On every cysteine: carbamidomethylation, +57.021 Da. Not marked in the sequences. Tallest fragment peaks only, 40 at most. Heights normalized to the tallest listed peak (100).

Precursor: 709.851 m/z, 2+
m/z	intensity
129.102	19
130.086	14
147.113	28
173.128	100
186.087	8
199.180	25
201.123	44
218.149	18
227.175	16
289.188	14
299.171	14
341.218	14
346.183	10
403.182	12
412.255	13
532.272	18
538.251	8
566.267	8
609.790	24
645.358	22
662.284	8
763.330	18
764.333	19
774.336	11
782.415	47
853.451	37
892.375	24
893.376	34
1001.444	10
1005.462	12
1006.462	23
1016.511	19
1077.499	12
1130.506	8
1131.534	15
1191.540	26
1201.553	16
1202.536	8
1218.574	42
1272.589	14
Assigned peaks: 147.113 (y_1 +K), 218.149 (y_2 +A), 289.188 (y_3 +A), 532.272 (y_5 +NE), 645.358 (y_6 +L), 782.415 (y_7 +H), 853.451 (y_8 +A), 1016.511 (y_9 +Y), 1131.534 (y_10 +D), 566.267 (y_10^2+), 1218.574 (y_11 +S), 609.790 (y_11^2+), 201.123 (b_2 +SL), 403.182 (b_4 +SD), 774.336 (b_7 +YAH), 1130.506 (b_10 +LNE), 1201.553 (b_11 +A), 1272.589 (b_12 +A), 129.102 (y_1-H2O), 130.086 (y_1-NH3), 173.128 (a_2)
Hits:
#1 SLSDYAHLNEAAK [secure]
Elemental formula: C61H95N17O22
Intensity explained: 63%
Bonds covered: 10 of 12
Measured neutral mass: 1417.687 Da
Order taken from the database: S1-L2, N9-E10

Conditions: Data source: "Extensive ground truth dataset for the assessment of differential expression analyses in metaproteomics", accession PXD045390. Protein cleavage by trypsin. Acquired on Orbitrap Exploris 480 with HCD.